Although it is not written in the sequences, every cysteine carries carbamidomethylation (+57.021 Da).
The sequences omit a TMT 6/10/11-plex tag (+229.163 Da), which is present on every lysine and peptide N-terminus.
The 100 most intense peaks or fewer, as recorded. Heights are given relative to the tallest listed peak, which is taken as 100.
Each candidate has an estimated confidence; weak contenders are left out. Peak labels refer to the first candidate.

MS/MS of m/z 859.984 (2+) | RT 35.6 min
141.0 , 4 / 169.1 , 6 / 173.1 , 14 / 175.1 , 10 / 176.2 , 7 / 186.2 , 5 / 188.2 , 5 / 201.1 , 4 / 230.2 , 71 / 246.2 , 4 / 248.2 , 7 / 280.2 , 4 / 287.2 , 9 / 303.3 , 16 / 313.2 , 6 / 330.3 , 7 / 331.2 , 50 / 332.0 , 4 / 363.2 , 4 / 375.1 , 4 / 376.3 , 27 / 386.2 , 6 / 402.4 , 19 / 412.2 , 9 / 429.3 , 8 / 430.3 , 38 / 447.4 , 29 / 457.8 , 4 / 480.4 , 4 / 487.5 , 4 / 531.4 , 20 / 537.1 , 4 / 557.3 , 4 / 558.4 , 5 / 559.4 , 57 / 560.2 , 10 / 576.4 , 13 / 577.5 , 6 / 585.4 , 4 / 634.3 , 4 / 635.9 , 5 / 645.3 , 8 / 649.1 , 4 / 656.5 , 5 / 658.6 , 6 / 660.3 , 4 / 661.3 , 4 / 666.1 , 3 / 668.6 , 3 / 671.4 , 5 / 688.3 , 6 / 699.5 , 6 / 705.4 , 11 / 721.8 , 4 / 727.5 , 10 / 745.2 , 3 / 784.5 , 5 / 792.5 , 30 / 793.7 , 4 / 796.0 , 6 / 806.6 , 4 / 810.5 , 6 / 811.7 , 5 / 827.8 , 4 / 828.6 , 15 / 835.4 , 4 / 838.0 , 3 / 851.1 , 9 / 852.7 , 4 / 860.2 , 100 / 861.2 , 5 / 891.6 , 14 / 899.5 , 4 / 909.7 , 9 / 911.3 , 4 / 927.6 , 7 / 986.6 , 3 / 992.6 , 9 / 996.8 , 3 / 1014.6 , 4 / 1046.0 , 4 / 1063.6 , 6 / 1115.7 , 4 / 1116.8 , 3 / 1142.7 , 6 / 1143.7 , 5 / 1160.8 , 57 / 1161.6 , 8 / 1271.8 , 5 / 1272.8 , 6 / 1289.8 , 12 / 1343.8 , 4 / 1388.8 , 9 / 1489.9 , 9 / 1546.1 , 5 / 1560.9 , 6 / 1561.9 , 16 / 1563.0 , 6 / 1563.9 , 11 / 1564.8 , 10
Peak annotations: 376.3: y1 +K | 447.4: y2 +A | 576.4: y3 +E | 705.4: y4 +E | 792.5: y5 +S | 891.6: y6 +V | 992.6: y7 +T | 1063.6: y8 +A | 1160.8: y9 +P | 1289.8: y10 +E | 1388.8: y11 +V | 331.2: b1 +T | 430.3: b2 +V | 559.4: b3 +E | 656.5: b4 +P | 727.5: b5 +A | 828.6: b6 +T | 927.6: b7 +V | 1014.6: b8 +S | 1272.8: b10 +EE | 1343.8: b11 +A | 429.3: y2-H2O | 558.4: y3-H2O | 1142.7: y9-H2O | 1271.8: y10-H2O | 412.2: b2-H2O | 810.5: b6-H2O | 909.7: b7-H2O | 303.3: a1 | 402.4: a2 | 531.4: a3 | 699.5: a5 | 1115.7: a9 | 851.1: prec-H2O++ | 560.2: b3 isotope | 577.5: y3 isotope | 793.7: y5 isotope | 1161.6: y9 isotope
Best hit: TVEPATVSEEAK
Confidence: 0.99
Modifications: only the fixed ones | Chemical formula: C69[13C]8H129N15[15N]2O26 | Explained intensity: 53% | Backbone bonds with an ion: 11 of 11 | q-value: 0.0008 | Measured neutral mass: 1717.953 Da | Order not shown by the fragments: none

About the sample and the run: organism=Homo sapiens. Cleavage enzyme: trypsin. MS instrument: Orbitrap Fusion | fragmentation: HCD. Fragments were measured at unit resolution, so match them within 0.5 m/z.